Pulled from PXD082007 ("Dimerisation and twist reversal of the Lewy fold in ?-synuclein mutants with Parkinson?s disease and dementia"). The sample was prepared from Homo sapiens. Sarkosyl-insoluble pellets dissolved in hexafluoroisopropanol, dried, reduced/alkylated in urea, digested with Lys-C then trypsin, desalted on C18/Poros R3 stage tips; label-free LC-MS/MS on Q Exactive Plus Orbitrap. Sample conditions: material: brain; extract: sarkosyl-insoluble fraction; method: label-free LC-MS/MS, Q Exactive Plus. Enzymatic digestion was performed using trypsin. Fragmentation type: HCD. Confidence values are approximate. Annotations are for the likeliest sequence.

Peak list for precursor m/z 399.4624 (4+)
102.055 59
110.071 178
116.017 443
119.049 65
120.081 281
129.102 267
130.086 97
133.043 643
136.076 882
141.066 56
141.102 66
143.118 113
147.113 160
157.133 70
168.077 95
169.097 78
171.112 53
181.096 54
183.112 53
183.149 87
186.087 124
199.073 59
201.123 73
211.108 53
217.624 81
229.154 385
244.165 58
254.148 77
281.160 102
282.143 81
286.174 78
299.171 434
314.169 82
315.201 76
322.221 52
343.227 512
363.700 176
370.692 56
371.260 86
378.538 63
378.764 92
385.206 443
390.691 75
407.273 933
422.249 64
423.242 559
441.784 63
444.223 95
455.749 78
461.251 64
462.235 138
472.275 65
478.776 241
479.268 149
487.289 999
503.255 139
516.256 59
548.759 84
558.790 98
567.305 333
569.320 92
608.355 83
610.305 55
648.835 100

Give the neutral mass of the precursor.
It comes to 1593.820 Da, via (m/z − 1.00728) × 4.

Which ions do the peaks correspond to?
129.102 y1-H2O
130.086 y1-NH3
133.043 Imm-C(cam)
136.076 Imm-Y
143.118 internal-GI-CO
147.113 y1
168.077 b2-H2O
171.112 internal-GI
186.087 b2
281.160 b3-H2O
282.143 b3-NH3
299.171 b3
322.221 y5^2
378.538 y9^3
378.764 y6^2
407.273 y7^2
444.223 b4-H2O
462.235 b4
478.776 y8-NH3^2
487.289 y8^2
558.790 y9-NH3^2
567.305 y9^2
648.835 y10^2

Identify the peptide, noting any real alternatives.
QGIYC[Carbamidomethyl]C[Carbamidomethyl]GLLRARK
Conf.: very strong
Could also be: none in contention